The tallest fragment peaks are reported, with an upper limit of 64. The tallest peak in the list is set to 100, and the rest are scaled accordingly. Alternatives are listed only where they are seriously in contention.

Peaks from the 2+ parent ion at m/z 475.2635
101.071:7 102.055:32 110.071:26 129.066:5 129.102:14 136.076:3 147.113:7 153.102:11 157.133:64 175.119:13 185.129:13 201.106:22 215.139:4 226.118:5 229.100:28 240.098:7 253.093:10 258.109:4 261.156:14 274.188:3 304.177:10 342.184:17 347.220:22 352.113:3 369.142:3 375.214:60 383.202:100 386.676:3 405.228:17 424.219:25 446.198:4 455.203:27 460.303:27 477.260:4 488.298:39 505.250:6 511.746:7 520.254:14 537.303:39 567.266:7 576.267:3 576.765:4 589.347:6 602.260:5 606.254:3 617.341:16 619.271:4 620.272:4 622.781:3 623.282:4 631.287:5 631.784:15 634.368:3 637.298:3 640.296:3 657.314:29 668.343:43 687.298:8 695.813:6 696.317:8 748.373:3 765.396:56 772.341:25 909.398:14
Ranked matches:
  AIPMIYNK (99%)
Mods: none | Formula: C44H72N10O11S | Intensity explained: 40% | Cleavages seen: 6 of 7 | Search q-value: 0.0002 | Protein: Peptidase M16 domain protein (Amuc_0576, B2UPD6) | Protein's organism: Akkermansia muciniphila | Order not shown by the fragments: A1-I2
Fragment assignments: [(129.102, "y1-H2O"), (136.076, "immonium Y"), (147.113, "y1"), (157.133, "a2"), (185.129, "b2"), (261.156, "y2"), (342.184, "internal IPM"), (383.202, "y6 2+"), (424.219, "y3"), (505.250, "internal PMIY"), (537.303, "y4"), (668.343, "y5"), (748.373, "y6-NH3"), (765.396, "y6")]
Probable co-eluting peptide: RFAIEQEIHDHDMVR, charge 4, m/z 474.74; its peaks: y1 175.119, y2 274.188, b2 304.177, b3 375.214, y3 405.228, b4 488.298, y4 520.254, b5 617.341, y5 657.314, y6 772.341, y7 909.398

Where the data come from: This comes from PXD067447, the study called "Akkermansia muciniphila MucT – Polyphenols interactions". The sample is from Akkermansia muciniphila ATCC BAA-835. Experimental condition: strain: MucT (ATCC BAA-835); material: cells; medium: basal medium; treatment: vehicle control; time: 12 h. Digestion of the proteins employed trypsin. The spectra come from Orbitrap Exploris 480, and fragmentation was by HCD.